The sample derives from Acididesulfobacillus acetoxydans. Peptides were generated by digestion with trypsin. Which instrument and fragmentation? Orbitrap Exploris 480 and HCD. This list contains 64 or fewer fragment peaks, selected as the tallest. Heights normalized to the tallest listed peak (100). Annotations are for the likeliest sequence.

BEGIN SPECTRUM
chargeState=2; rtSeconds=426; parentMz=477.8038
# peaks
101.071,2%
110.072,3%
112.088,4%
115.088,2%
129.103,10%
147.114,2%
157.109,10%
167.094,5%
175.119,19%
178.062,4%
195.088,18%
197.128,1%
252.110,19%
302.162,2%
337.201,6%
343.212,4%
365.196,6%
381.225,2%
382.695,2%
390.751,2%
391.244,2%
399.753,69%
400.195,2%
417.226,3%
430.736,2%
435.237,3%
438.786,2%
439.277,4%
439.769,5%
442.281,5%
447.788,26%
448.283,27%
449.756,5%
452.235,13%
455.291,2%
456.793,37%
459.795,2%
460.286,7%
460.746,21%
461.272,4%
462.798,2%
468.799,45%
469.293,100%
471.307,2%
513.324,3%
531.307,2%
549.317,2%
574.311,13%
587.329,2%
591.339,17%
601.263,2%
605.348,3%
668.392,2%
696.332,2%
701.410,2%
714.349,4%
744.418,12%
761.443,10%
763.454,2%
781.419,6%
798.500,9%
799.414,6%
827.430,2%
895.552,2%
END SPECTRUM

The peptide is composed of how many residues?
Length: 8 residues.

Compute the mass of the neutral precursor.
Multiplying (m/z − 1.00728) by 2 gives a neutral mass of 953.593 Da.

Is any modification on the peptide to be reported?
No modifications to list.

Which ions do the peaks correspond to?
112.088 -> imm. R-NH3; 157.109 -> y1-H2O; 175.119 -> y1; 343.212 -> y6 2+; 390.751 -> b7 2+; 391.244 -> y7-NH3 2+; 399.753 -> y7 2+; 442.281 -> y4; 468.799 -> precursor-H2O 2+; 469.293 -> precursor-NH3 2+; 513.324 -> b4; 668.392 -> y6-NH3; 763.454 -> b7-NH3; 798.500 -> y7

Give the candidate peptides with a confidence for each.
RISRPGLR
Conf.: strong, 90%
Probable co-eluting peptide: GHGIPYRR (2+), giving 195.088 -> b2; 252.110 -> b3; 365.196 -> b4; 591.339 -> y4; 761.443 -> y6; 781.419 -> b7